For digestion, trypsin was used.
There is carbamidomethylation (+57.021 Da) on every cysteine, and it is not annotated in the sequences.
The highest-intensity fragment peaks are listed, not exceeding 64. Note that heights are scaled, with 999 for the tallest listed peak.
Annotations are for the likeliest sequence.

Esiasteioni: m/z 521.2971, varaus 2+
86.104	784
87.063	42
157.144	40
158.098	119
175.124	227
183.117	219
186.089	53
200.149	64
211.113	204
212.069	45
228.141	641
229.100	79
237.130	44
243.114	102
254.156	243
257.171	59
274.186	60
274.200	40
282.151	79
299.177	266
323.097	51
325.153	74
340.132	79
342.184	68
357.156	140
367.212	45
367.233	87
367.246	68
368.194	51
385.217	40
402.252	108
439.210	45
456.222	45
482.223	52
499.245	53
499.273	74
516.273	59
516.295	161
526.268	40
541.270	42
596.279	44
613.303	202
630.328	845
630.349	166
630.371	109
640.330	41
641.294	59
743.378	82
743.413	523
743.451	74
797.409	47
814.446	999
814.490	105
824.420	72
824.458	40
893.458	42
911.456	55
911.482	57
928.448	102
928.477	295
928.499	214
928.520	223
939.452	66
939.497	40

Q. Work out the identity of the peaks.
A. {"y2 +VR": 274.186, "y3 +Q": 402.252, "y4 +N": 516.295, "y5 +N": 630.328, "y6 +L": 743.413, "y7 +A": 814.446, "y8 +N": 928.499, "b3 +INA": 299.177, "b6 +LNN": 640.330, "y3-NH3": 385.217, "y5-NH3": 613.303, "y8-NH3": 911.482, "int(NNQV)": 456.222}

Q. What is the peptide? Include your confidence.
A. INALNNQVR
ID confidence: 99%

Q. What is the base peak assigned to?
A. You are looking at y7 at m/z 814.446, which corresponds to the last 7 residues (ALNNQVR), charge 1+.

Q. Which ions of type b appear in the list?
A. b3 and b6.